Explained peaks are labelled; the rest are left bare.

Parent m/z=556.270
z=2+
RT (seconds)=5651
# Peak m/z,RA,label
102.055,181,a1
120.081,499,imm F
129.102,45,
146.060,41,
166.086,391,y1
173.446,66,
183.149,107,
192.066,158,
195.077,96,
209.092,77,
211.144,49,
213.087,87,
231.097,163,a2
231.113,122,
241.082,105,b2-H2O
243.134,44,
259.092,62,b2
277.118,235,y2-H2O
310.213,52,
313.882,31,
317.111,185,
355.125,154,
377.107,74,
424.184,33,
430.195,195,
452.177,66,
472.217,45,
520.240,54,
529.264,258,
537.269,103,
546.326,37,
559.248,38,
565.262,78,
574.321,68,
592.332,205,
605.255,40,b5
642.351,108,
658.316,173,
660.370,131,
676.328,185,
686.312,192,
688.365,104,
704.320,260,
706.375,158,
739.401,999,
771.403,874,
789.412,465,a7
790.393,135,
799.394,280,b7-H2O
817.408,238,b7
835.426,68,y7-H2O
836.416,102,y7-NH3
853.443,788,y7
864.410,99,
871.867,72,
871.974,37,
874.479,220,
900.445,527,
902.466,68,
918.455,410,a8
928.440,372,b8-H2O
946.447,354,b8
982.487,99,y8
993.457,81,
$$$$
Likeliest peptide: EEQAFLVEF, likely, 80% or EEQAFVLEF, unlikely, 15%

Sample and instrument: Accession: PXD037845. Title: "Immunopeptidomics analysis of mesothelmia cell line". Sample species: Homo sapiens. Measurement was carried out with no protease digestion. Instrument used: Orbitrap Fusion.